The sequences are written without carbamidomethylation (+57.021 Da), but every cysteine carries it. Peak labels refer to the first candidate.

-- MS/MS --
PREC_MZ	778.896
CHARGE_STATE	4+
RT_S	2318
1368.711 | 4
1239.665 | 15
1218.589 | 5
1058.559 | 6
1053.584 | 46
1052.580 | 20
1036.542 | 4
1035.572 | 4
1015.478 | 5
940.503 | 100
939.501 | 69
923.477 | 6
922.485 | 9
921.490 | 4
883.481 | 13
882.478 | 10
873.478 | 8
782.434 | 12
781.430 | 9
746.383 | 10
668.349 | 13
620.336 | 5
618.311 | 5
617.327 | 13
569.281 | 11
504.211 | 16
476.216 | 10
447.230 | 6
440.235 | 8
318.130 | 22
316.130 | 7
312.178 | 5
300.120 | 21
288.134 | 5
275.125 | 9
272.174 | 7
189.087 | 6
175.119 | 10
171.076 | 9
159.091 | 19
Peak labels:
| m/z | ion |
|---|---|
| 175.119 | y1 |
| 447.230 | y4 |
| 617.327 | y6 |
| 746.383 | y7 |
| 275.125 | b2 |
Proposed sequence: HHPVNACLTPICSLHGTAVTTVEGLGNTR - 0.60

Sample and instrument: Sample organism: Mus musculus. Recorded for this sample: material: liver; extract: carbamyl-lysine peptide immunoenrichment. Protein cleavage by trypsin. Which instrument and fragmentation? Orbitrap Fusion Lumos and HCD.